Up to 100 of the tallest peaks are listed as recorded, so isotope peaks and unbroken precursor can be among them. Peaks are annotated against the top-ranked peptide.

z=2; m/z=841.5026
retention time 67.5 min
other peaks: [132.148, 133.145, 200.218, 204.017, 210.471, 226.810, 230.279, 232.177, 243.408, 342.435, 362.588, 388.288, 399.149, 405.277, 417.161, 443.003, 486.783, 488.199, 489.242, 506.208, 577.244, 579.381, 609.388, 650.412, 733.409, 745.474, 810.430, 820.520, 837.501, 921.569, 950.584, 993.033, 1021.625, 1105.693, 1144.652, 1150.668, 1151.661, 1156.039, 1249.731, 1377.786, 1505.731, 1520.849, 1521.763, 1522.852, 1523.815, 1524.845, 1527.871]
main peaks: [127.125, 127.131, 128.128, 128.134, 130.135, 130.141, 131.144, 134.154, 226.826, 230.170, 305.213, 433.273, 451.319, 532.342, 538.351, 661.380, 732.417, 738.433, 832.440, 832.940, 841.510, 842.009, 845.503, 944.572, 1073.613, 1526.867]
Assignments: y(1) (451.319), y(2) (538.351), y(3) (609.388), y(4) (738.433), y(5) (837.501), y(6) (950.584), y(7) (1021.625), y(8) (1150.668), y(9) (1249.731), b(1) (433.273), b(2) (532.342), b(3) (661.380), b(4) (732.417), b(5) (845.503), b(6) (944.572), b(7) (1073.613), b(8) (1144.652), a(1) (405.277), tag ion (305.213), reporter (127.125), reporter (127.131), reporter (128.128), reporter (128.134), reporter (130.135), reporter (130.141), reporter (131.144), reporter (132.148), reporter (133.145), reporter (134.154), y(8) iso1 (1151.661)
Top hit: (tmtpro)-QVEALVEASK(tmtpro)
Conf.: 99%
Modifications: a TMTpro tag on the N-terminus and a TMTpro tag on K10
Theoretical neutral mass: 1680.9907 Da
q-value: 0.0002
Measured neutral mass: 1680.991 Da

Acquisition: The enzyme used for digestion was trypsin. Instrument | Orbitrap Fusion Lumos.